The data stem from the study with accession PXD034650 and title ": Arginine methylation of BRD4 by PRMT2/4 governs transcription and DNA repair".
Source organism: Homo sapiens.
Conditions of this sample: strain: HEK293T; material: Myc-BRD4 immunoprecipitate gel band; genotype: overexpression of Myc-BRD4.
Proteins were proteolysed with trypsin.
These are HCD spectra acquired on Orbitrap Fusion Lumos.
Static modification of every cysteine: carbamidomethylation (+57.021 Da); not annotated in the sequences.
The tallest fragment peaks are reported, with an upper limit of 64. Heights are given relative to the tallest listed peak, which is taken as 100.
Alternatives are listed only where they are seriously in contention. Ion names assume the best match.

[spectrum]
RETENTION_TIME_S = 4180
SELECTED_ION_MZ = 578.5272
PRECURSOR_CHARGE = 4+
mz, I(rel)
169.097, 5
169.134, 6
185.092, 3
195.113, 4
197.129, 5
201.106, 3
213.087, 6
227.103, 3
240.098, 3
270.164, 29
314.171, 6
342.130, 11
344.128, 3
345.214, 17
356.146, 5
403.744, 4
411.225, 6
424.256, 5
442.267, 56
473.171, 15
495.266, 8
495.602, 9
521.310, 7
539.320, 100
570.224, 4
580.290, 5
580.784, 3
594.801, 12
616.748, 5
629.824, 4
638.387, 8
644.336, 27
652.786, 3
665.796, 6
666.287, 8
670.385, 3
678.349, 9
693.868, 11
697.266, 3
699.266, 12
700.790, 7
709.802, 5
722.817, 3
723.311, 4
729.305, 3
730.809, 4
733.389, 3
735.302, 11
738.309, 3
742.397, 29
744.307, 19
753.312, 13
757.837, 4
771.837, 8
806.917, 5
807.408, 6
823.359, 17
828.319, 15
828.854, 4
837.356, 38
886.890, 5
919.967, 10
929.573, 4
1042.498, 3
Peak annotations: -
Rank 1: not identified
Observed mass: 2310.080 Da